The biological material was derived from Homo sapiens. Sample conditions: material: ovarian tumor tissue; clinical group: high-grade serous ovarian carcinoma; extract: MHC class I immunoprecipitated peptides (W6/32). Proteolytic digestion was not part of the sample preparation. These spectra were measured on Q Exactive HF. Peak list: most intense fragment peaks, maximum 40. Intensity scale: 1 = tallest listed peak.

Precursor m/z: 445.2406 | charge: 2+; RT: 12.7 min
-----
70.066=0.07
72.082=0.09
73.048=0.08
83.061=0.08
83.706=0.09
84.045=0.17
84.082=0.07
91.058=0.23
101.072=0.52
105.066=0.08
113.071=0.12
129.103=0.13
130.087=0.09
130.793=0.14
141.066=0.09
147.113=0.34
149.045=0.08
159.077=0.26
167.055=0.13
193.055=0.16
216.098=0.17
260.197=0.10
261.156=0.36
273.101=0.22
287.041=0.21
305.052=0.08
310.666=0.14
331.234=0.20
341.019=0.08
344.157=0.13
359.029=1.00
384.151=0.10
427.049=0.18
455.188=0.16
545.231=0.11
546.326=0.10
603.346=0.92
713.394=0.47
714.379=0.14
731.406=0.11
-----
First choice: ASQGSQALK
Match confidence: 0.99
Molecular formula: C36H64N12O14
Mass error: +0.2 ppm
Protein: Uncharacterized protein C1orf198 (C1orf198, Q9H425)
Protein positions: 158-166
Taxon: Homo sapiens
Precursor neutral mass: 888.467 Da
Stretches of unproven order: A1-S2, S5-Q6
Peak assignments: imm. Q-NH3 at 84.045 | imm. K-NH3 at 84.082 | imm. Q at 101.072 | y1-H2O at 129.103 | y1-NH3 at 130.087 | b2-H2O at 141.066 | y1 at 147.113 | b2 at 159.077 | y2 at 260.197 | y3 at 331.234 | b4 at 344.157 | y5 at 546.326 | y6 at 603.346 | y7-H2O at 713.394 | y7-NH3 at 714.379 | y7 at 731.406